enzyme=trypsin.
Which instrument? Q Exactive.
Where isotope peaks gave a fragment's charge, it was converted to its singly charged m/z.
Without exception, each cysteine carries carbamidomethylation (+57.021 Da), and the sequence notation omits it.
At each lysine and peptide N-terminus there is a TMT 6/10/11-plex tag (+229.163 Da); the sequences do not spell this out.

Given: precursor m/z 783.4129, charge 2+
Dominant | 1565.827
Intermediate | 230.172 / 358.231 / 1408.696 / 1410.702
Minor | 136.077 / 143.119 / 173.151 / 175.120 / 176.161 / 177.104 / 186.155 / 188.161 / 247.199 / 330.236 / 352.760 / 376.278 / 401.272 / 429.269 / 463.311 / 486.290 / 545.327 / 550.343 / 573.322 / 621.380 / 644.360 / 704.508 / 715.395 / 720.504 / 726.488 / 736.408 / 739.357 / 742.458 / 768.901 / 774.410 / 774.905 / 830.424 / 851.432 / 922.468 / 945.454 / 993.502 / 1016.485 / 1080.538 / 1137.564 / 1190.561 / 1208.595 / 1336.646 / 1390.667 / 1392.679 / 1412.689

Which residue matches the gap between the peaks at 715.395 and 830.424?
Gap: 115.029 | Match: aspartate (D) | Residue mass: 115.027

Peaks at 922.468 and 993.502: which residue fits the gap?
Here the gap is 71.034, a match for alanine (A) with its residue mass of 71.037.

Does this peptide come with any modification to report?
Nope.

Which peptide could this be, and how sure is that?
{"QAGSAADDASSK": "very strong, 99%"}

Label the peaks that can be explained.
| m/z | ion |
|---|---|
| 230.17 | cleaved tag |
| 330.24 | a1 |
| 358.23 | b1 |
| 376.28 | y1 |
| 401.27 | a2 |
| 429.27 | b2 |
| 463.31 | y2 |
| 486.29 | b3 |
| 545.33 | a4 |
| 550.34 | y3 |
| 573.32 | b4 |
| 621.38 | y4 |
| 644.36 | b5 |
| 715.40 | b6 |
| 736.41 | y5 |
| 774.41 | prec-H2O++ |
| 774.91 | prec-NH3++ |
| 830.42 | b7 |
| 851.43 | y6 |
| 922.47 | y7 |
| 945.45 | b8 |
| 993.50 | y8 |
| 1016.49 | b9 |
| 1080.54 | y9 |
| 1137.56 | y10 |
| 1190.56 | b11 |
| 1208.60 | y11 |
| 1565.83 | prec |